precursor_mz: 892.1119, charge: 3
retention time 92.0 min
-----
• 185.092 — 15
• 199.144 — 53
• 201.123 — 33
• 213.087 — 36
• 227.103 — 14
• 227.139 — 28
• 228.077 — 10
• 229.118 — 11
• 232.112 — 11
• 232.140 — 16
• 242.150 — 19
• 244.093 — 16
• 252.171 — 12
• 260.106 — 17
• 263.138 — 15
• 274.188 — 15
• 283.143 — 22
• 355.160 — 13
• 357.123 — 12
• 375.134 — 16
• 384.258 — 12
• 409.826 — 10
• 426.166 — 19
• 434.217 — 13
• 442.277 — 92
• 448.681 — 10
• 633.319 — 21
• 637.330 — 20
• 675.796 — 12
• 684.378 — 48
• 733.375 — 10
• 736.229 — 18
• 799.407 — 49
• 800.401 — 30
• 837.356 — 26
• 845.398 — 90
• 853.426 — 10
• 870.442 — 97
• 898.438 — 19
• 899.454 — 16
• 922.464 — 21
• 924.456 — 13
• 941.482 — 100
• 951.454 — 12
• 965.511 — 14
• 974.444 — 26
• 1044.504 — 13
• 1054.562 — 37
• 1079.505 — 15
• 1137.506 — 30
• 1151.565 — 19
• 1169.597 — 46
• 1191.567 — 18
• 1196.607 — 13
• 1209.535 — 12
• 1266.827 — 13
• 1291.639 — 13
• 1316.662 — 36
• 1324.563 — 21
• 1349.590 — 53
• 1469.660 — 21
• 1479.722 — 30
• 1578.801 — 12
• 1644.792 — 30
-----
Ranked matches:
  SSGPAAANKNPTVYFDIAADNQPLGR (90%)
PTMs: none
Chemical formula: C116H180N34O39
Specificity: one end was not made by the enzyme
Fragment annotation:
201.123: TV internal
229.118: DI internal
232.140: y2
263.138: VY internal
426.166: YFD internal
442.277: y4
684.378: y6
799.407: y7
853.426: y8-NH3
870.442: y8
898.438: b10
924.456: y9-NH3
941.482: y9
1054.562: y10
1079.505: b12-NH3
1169.597: y11
1316.662: y12
1479.722: y13
1578.801: y14

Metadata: organism=Dicentrarchus labrax. Experimental condition: material: liver; time: 85 days of feeding. The protease used was trypsin. The measurements were made on Q Exactive.